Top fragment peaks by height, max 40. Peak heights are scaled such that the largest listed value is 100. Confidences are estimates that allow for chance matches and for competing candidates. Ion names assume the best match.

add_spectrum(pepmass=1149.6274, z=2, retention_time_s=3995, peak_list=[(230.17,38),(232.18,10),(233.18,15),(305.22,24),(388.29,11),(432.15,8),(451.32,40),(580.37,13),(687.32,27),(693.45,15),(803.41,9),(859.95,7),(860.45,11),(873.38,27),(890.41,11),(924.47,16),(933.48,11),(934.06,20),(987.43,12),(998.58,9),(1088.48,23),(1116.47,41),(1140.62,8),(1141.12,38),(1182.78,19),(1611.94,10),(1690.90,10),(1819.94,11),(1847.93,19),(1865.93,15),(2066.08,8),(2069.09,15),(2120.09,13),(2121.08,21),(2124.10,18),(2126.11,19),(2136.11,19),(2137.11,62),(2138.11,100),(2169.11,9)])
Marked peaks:
451.32 y1+
580.37 y2+
693.45 y3+
1182.78 y5+
1611.94 y9+
934.06 y11++
998.58 y12++
432.15 b3+
687.32 b5+
873.38 b7+
987.43 b8+
1116.47 b9+
803.41 b11++
859.95 b12++
1847.93 b13+
924.47 b13++
1088.48 a9+
1819.94 a13+
1140.62 precursor-H2O++
1141.12 precursor-NH3++
305.22 tag ion
860.45 b12++ M+1
Putative peptide: (ac)-MEEVRGENEGK(tmtpro)LEK(tmtpro) (confident)
PTMs: acetylation on the N-terminus, a TMTpro tag on K11 and a TMTpro tag on K14; Calculated mass: 2297.2182 Da; Precursor mass error: +9.6 ppm; Intensity explained: 50%; Backbone bonds with an ion: 9 of 13; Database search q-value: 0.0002; Precursor neutral mass: 2297.240 Da; Stretches of unproven order: M1-E2, V4-R5, G6-E7, G10-K11

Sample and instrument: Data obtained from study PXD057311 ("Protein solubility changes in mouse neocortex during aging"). Sample from Mus musculus. Conditions of this sample: run type: fraction series; material: neocortex; fraction: basic pH fraction 42. Protein digestion was performed with trypsin. Mass spectrometer Orbitrap Exploris 480, fragmentation HCD.